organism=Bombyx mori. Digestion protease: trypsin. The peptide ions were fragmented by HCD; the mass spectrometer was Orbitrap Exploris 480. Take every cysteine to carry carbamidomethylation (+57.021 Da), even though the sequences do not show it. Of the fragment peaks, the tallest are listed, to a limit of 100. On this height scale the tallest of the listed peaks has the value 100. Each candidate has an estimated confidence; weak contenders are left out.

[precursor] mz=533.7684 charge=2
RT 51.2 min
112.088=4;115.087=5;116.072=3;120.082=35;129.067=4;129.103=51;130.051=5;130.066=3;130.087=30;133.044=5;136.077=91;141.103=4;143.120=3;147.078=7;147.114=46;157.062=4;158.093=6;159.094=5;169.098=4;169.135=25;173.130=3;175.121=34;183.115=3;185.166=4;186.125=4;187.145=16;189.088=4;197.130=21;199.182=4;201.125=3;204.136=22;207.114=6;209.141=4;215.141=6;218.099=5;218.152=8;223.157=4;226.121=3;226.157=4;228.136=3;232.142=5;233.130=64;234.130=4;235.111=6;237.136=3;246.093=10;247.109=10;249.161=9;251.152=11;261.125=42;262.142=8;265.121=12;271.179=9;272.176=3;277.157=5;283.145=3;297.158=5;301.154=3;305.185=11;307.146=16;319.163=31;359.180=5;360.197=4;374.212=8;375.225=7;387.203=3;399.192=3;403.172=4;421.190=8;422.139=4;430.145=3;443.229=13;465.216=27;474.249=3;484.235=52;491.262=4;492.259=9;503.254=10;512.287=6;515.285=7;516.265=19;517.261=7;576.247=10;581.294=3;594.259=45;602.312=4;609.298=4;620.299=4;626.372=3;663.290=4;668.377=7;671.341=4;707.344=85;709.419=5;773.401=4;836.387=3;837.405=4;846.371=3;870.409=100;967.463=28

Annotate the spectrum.
- 129.103: y1-H2O+
- 130.087: y1-NH3+
- 133.044: imm(C(cam))
- 136.077: imm(Y)
- 147.114: y1+
- 169.135: a2+
- 197.130: b2+
- 201.125: y2-NH3+
- 218.152: y2+
- 233.130: internal-PY-CO
- 249.161: internal-YI-CO
- 261.125: internal-PY
- 277.157: internal-YI
- 305.185: y3+
- 360.197: b3+
- 374.212: internal-PYI
- 465.216: y4+
- 484.235: y8++
- 503.254: internal-PYIE
- 576.247: y5-H2O+
- 594.259: y5+
- 663.290: internal-PYIEC
- 707.344: y6+
- 870.409: y7+
- 967.463: y8+

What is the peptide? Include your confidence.
VPYIECSAK (0.99)